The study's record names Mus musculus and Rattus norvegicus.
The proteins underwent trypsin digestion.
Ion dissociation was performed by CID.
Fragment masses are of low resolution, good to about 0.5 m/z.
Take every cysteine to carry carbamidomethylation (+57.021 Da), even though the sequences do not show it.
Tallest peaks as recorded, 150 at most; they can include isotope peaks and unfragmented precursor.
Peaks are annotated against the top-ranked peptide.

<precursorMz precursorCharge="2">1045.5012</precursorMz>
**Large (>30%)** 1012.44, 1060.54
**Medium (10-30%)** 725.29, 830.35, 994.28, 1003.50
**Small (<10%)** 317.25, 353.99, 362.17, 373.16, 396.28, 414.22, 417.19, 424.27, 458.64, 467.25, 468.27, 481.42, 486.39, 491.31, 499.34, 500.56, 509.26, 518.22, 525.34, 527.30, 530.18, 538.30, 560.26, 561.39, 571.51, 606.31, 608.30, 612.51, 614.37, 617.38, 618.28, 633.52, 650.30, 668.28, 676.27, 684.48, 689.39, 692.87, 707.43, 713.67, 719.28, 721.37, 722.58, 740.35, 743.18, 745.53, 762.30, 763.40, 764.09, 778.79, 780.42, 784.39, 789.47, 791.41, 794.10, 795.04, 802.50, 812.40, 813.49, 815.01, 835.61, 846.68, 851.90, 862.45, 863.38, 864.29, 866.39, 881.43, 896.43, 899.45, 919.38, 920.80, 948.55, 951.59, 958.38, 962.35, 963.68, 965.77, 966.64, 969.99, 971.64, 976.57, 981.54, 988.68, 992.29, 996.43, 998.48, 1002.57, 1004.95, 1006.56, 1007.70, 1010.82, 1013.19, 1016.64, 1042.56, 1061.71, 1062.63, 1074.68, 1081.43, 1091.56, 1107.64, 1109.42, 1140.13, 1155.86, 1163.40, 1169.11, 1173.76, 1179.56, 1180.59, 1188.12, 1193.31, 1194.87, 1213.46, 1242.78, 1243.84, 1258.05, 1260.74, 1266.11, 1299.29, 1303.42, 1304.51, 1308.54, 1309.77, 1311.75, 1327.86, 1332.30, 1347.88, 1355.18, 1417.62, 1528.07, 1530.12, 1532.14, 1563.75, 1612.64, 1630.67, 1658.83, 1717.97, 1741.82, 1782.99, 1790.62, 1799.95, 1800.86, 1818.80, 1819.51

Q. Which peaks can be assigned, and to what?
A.
m/z 561.39: y5
m/z 763.40: y7 +SD
m/z 1060.54: y10 +PSI
m/z 1173.76: y11 +I
m/z 1260.74: y12 +S
m/z 1347.88: y13 +S
m/z 414.22: b5
m/z 614.37: b7 +LS
m/z 743.18: b8 +E
m/z 830.35: b9 +S
m/z 1327.86: b14
m/z 1818.80: b19
m/z 509.26: b6-H2O
m/z 725.29: b8-H2O
m/z 812.40: b9-H2O
m/z 899.45: b10-H2O
m/z 1012.44: b11-H2O
m/z 1309.77: b14-H2O
m/z 1800.86: b19-H2O
m/z 813.49: b9-H2O iso1
m/z 1061.71: y10 iso1

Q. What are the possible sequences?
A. [-17.0265]-QGTGSLSESSIPSISDTSTPR (prob. 99%)

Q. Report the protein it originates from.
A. Voltage-dependent R-type calcium channel subunit alpha-1E (Cacna1e, Q61290, Mus musculus), residues 2093 to 2113 (shared; other genes: 1).

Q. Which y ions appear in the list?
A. y5, y7, y10, y11, y12 and y13.